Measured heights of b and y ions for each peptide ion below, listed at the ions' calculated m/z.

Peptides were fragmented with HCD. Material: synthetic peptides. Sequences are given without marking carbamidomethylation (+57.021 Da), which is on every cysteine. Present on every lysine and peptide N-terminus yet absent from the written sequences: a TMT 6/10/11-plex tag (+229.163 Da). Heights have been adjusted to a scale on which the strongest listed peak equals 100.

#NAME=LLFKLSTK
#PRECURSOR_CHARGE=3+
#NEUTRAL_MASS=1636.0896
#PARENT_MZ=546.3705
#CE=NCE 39
(591.387, 100) (y6++)
(647.929, 98) (y7++)
(343.254, 85) (b1)
(376.276, 66) (y1)
(564.355, 54) (y3)
(456.338, 53) (b2)
(480.836, 43) (b4++)
(603.407, 33) (b3)
(677.440, 28) (y4)
(537.378, 22) (b5++)
(580.894, 22) (b6++)
(477.323, 19) (y2)
(631.418, 12) (b7++)

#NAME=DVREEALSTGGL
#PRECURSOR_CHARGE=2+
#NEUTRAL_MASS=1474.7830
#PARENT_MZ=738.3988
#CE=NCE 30
(672.852, 100) (b11++)
(644.341, 72) (b10++)
(345.197, 69) (b1)
(565.306, 50) (b8++)
(615.830, 50) (b9++)
(521.790, 41) (b7++)
(1131.600, 41) (y11)
(189.123, 30) (y2)
(465.248, 30) (b6++)
(132.102, 23) (y1)
(347.193, 22) (y4)
(246.145, 21) (y3)
(434.225, 14) (y5)
(1042.573, 14) (b7)
(858.452, 10) (b5)
(1129.605, 10) (b8)
(929.489, 9) (b6)
(444.266, 5) (b2)
(600.367, 5) (b3)
(547.309, 4) (y6)
(1344.696, 4) (b11)
(618.346, 3) (y7)
(1230.653, 3) (b9)
(1287.674, 3) (b10)
(1032.532, 2) (y10)

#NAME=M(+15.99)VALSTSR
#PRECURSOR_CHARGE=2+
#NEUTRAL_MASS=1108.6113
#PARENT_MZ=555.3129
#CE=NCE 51
(175.119, 100) (y1)
(262.151, 35) (y2)
(733.420, 22) (y7)
(634.352, 21) (y6)
(363.199, 19) (y3)
(450.231, 15) (y4)
(476.274, 15) (b2)
(377.206, 14) (b1)
(547.311, 12) (b3)
(563.315, 10) (y5)
(660.395, 2) (b4)
(848.475, 2) (b6)

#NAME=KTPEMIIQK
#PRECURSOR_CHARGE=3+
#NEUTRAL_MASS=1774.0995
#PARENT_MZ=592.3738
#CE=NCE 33
(579.852, 100) (b6++)
(523.309, 75) (b5++)
(504.334, 60) (y2)
(457.789, 59) (b4++)
(617.418, 58) (y3)
(636.393, 45) (b7++)
(376.276, 33) (y1)
(344.742, 25) (b2++)
(730.502, 17) (y4)
(700.423, 12) (b8++)
(861.543, 12) (y5)
(1087.638, 11) (y7)
(688.476, 7) (b2)
(294.218, 6) (b1++)
(1158.696, 6) (b6)
(1045.612, 5) (b5)
(309.213, 4) (y3++)
(544.323, 3) (y7++)
(1271.780, 3) (b7)
(252.671, 2) (y2++)
(914.571, 2) (b4)
(990.586, 2) (y6)
(1188.686, 2) (y8)

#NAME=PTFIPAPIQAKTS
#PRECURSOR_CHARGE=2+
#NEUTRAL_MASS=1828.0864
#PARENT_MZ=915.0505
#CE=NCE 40
(575.339, 100) (b3)
(428.271, 57) (b2)
(688.423, 41) (b4)
(973.588, 21) (y7)
(1141.678, 20) (y9)
(635.393, 16) (y4)
(564.355, 15) (y3)
(763.451, 10) (y5)
(856.513, 9) (b6)
(1044.625, 4) (y8)
(327.223, 2) (b1)
(785.476, 2) (b5)
(1254.762, 2) (y10)
(812.005, 1) (b11++)
(876.535, 1) (y6)
(1066.650, 1) (b8)

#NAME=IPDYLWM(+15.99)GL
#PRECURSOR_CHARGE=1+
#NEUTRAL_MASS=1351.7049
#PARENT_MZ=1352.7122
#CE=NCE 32
(343.254, 100) (b1)
(555.334, 80) (b3)
(831.481, 55) (b5)
(718.397, 47) (b4)
(1017.561, 29) (b6)
(1010.465, 9) (y8)
(522.238, 8) (y4)
(336.159, 6) (y3)
(440.307, 3) (b2)
(1164.596, 3) (b7)
(798.385, 2) (y6)
(635.322, 1) (y5)
(1221.618, 1) (b8)

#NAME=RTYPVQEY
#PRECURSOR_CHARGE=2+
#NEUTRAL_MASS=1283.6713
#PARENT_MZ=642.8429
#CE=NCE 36
(487.785, 100) (b6++)
(846.503, 62) (b5)
(552.306, 53) (b7++)
(182.081, 52) (y1)
(374.221, 51) (b4++)
(423.755, 49) (b5++)
(974.562, 42) (b6)
(650.382, 32) (b3)
(1103.605, 17) (b7)
(487.319, 14) (b2)
(386.271, 12) (b1)

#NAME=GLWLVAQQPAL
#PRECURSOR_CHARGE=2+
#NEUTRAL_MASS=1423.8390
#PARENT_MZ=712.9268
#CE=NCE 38
(699.439, 100) (b4)
(300.192, 64) (y3)
(798.508, 59) (b5)
(586.355, 55) (b3)
(869.545, 31) (b6)
(400.276, 25) (b2)
(203.139, 20) (y2)
(997.603, 17) (b7)
(1125.662, 7) (b8)
(287.192, 6) (b1)
(132.102, 4) (y1)
(428.250, 1) (y4)

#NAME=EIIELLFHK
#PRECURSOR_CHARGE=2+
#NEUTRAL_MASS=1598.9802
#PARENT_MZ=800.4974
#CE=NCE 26
(376.276, 100) (y1)
(660.403, 75) (y3)
(940.592, 70) (b6)
(513.335, 56) (y2)
(714.424, 43) (b4)
(472.297, 42) (b2)
(1087.660, 41) (b7)
(773.487, 40) (y4)
(1224.719, 40) (b8)
(585.381, 36) (b3)
(827.508, 36) (b5)
(1015.614, 35) (y6)
(1128.698, 35) (y7)
(886.571, 31) (y5)
(359.213, 30) (b1)
(1241.782, 17) (y8)
(508.311, 12) (y6++)

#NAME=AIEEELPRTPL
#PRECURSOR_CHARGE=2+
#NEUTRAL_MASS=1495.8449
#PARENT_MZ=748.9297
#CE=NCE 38
(801.419, 100) (b5)
(301.207, 78) (b1)
(584.332, 75) (b8++)
(914.503, 66) (b6)
(229.155, 58) (y2)
(543.334, 46) (b3)
(672.377, 43) (b4)
(696.440, 42) (y6)
(583.356, 40) (y5)
(414.291, 36) (b2)
(1083.568, 29) (y9)
(825.483, 28) (y7)
(683.382, 27) (b10++)
(1196.652, 27) (y10)
(634.856, 19) (b9++)
(330.202, 13) (y3)
(1268.705, 13) (b9)
(1167.657, 4) (b8)
(132.102, 2) (y1)

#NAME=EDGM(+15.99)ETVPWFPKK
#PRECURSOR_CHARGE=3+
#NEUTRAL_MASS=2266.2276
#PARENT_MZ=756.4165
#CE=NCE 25
(630.897, 100) (y6++)
(1007.455, 63) (b7)
(830.586, 42) (y3)
(415.797, 31) (y3++)
(1260.787, 27) (y6)
(489.331, 24) (y4++)
(474.240, 22) (b2)
(897.505, 18) (y11++)
(977.655, 12) (y4)
(908.387, 9) (b6)
(376.276, 8) (y1)
(807.339, 8) (b5)
(730.955, 7) (y8++)
(359.213, 6) (b1)
(1290.587, 6) (b9)
(680.431, 5) (y7++)
(1163.734, 5) (y5)
(1437.656, 5) (b10)
(955.018, 4) (y12++)

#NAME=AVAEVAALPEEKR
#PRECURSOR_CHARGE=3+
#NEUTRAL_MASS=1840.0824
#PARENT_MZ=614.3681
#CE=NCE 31
(600.355, 100) (b4)
(175.119, 99) (y1)
(887.515, 87) (y5)
(266.692, 83) (y2++)
(841.498, 78) (b7)
(770.461, 63) (b6)
(444.261, 59) (y5++)
(699.424, 58) (b5)
(301.207, 49) (b1)
(621.374, 43) (y9++)
(400.276, 42) (b2)
(721.414, 42) (y11++)
(770.948, 37) (y12++)
(331.213, 34) (y3++)
(833.993, 26) (b12++)
(954.582, 26) (b8)
(500.803, 20) (y6++)
(571.840, 18) (y8++)
(471.313, 17) (b3)
(536.322, 14) (y7++)
(1000.599, 13) (y6)
(685.896, 12) (y10++)
(532.377, 8) (y2)
(790.462, 7) (y4)
(1142.673, 7) (y8)

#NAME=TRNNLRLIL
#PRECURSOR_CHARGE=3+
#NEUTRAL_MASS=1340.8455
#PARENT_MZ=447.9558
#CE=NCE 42
(358.206, 100) (b4++)
(414.748, 61) (b5++)
(132.102, 48) (y1)
(244.163, 29) (b2++)
(331.218, 26) (b1)
(828.489, 19) (b5)
(245.186, 16) (y2)
(301.185, 16) (b3++)
(627.455, 16) (y5)
(855.541, 16) (y7)
(741.498, 13) (y6)
(601.362, 10) (b3)
(487.319, 6) (b2)
(492.799, 6) (b6++)
(549.341, 6) (b7++)
(715.405, 6) (b4)